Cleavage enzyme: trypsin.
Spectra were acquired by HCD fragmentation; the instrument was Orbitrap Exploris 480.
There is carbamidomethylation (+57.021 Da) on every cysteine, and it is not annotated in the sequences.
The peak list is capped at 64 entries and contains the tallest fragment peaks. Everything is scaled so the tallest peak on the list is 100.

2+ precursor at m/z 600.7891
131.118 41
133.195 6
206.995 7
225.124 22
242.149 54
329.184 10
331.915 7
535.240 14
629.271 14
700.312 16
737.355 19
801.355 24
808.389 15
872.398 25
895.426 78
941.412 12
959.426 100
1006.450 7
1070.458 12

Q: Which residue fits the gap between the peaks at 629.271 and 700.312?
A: It works out to 71.041, which fits alanine (A) (residue mass 71.037).

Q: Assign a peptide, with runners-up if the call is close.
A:
#1 LQSATAYM[Oxidation]SGR - 99%

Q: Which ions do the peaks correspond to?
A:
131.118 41 ?
133.195 6 ?
206.995 7 ?
225.124 22 b2-NH3
242.149 54 b2
329.184 10 b3
331.915 7 ?
535.240 14 y10-H2O^2
629.271 14 y5
700.312 16 y6
737.355 19 y7-CH4SO
801.355 24 y7
808.389 15 ?
872.398 25 y8
895.426 78 y9-CH4SO
941.412 12 y9-H2O
959.426 100 y9
1006.450 7 ?
1070.458 12 y10-NH3

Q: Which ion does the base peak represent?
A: The peak at m/z 959.426 belongs to y9, i.e. the last 9 residues (SATAYMSGR), charge 1+.

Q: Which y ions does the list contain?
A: y5, y6, y7, y8 and y9.

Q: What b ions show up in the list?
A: b2 and b3.

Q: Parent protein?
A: Hydroxysteroid dehydrogenase-like protein 2 (BV898_00723, A0A1W0XEH1, Hypsibius exemplaris), residues 379 to 389.